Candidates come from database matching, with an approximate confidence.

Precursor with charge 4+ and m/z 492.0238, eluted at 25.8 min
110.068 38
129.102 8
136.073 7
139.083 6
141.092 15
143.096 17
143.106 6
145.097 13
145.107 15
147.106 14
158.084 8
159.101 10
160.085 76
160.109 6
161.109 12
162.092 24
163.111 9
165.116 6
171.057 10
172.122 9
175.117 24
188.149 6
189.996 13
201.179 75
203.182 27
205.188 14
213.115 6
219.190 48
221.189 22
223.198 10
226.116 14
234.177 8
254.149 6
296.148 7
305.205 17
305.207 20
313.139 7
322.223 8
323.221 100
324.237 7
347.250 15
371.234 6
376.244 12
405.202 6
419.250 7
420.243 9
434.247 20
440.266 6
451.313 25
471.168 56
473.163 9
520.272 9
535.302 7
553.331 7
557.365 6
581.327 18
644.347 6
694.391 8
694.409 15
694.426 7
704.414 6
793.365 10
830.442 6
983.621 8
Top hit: (itraq8)-EFIHPQSIEEK(itraq8) (highly likely)
Molecular formula: C75[13C]14H141N21[15N]2O26; Theoretical neutral mass: 1964.0829 Da; Precursor error: -8.5 ppm; Matched intensity: 9%; Bonds covered: 4 of 10; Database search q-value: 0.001; From protein: Arginyl-tRNA--protein transferase 1 (Ate1, Q9Z2A5); Protein positions: 168-178; Taxon: Mus musculus; Residues whose order the peaks leave open: H4-E10
Peak assignments: 451.313 y1, 434.247 b1, 581.327 b2, 694.409 b3, 520.272 b6-NH3++, 553.331 a2

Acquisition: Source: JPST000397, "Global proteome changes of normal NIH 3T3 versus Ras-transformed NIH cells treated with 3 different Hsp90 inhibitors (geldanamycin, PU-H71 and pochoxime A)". The origin of the sample is Mus musculus. Sample details: material: cultured fibroblast cells; time: 24 h treatment; medium: DMEM with 10% fetal bovine serum; mixed in run: normal NIH-3T3 and Ras-transformed NIH-3T3 cells treated with vehicle (DMSO), geldanamycin, PU-H71 or pochoxime A. The enzyme used for digestion was trypsin. Mass spectrometer used: TripleTOF 5600.